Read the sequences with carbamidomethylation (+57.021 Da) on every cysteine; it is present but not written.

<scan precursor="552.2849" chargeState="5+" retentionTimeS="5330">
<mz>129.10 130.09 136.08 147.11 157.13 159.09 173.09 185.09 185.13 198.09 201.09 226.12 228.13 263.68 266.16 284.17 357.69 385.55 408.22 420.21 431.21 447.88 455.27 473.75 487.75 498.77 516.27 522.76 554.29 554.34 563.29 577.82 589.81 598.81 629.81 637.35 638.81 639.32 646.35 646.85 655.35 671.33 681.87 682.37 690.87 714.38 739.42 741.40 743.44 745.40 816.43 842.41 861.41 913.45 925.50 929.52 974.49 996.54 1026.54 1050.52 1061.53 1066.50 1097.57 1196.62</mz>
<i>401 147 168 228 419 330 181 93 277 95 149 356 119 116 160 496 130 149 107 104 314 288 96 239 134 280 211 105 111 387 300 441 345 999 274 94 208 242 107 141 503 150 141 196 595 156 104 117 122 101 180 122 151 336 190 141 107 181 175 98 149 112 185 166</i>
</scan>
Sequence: VQRAVCM(+15.99)LSNTTAIAEAWARLDHK (prob. 99%)
Modified residues: oxidation on M7
Chemical formula: C117H193N37O36S2
Monoisotopic mass: 2756.3850 Da
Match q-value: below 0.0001
Neutral mass: 2756.388 Da
Fragment annotation: 598.81 -> y10++, 690.87 -> y12++, 655.35 -> y11++, 284.17 -> y2, 157.13 -> internal-AI-CO, 129.10 -> y1-H2O, 554.34 -> b5, 589.81 -> y10-H2O++, 159.09 -> immonium W, 431.21 -> b7++, 563.29 -> y9++, 498.77 -> y8++, 185.13 -> internal-AI, 629.81 -> b11-H2O++, 639.32 -> b11++ isotope, 147.11 -> y1, 638.81 -> b11++, 682.37 -> y12-H2O++ isotope, 925.50 -> y7, 173.09 -> internal-TA, 996.54 -> y8, 1196.62 -> y10, 266.16 -> y2-H2O, 714.38 -> b6, 861.41 -> b7, 201.09 -> internal-AE, 1061.53 -> b9, 130.09 -> y1-NH3, 646.85 -> y11-H2O++ isotope, 681.87 -> y12-H2O++, 487.75 -> b8++, 357.69 -> b6++, 228.13 -> b2, 741.40 -> y13++, 554.29 -> y9-H2O++, 974.49 -> b8, 646.35 -> y11-H2O++, 739.42 -> y6, 455.27 -> b4

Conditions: Organism(s): Trichoplusia ni. Sample details: strain: High Five cells; material: purified recombinant human UBR4/KCMF1/CALM1 complex with copurified insect proteins; extract: HisTrap affinity and size-exclusion purification. Peptides were produced with trypsin as the protease. For these measurements the instrument was Orbitrap Exploris 480 and fragmentation was done by HCD.